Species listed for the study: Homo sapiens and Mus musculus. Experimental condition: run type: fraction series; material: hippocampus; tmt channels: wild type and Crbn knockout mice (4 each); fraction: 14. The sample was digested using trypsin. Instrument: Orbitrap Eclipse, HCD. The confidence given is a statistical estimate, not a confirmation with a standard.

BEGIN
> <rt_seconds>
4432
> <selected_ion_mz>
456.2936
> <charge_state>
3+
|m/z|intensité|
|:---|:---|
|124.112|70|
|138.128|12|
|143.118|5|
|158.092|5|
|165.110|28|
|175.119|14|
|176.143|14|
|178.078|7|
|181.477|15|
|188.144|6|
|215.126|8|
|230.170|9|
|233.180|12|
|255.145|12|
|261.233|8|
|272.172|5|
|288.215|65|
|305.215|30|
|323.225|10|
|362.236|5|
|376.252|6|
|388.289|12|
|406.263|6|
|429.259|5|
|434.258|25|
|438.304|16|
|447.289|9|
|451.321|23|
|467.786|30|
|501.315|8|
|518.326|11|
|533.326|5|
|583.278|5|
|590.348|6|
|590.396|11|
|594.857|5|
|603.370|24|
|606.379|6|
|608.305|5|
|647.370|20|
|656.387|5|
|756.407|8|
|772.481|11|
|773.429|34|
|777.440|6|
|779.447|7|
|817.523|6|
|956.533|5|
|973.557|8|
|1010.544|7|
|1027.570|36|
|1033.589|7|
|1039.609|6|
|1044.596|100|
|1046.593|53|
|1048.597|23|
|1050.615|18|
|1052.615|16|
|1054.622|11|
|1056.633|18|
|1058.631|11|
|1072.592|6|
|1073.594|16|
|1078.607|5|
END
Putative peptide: (tmtpro)-EVGGLRK(tmtpro)
Estimated probability: 90%
Close rivals: none found
Modifications: a TMTpro tag on the N-terminus and a TMTpro tag on K7; Chemical formula: C48[13C]14H109N13[15N]4O16; Precursor mass error: +0.0 ppm; Share of listed intensity explained: 13%; Order not shown by the fragments: L5-R6
Peak labels: 305.215 is intact tag, 406.263 is a1, 434.258 is b1, 451.321 is y1, 533.326 is b2, 590.348 is b3, 590.396 is y2-NH3, 647.370 is b4, 817.523 is y5-NH3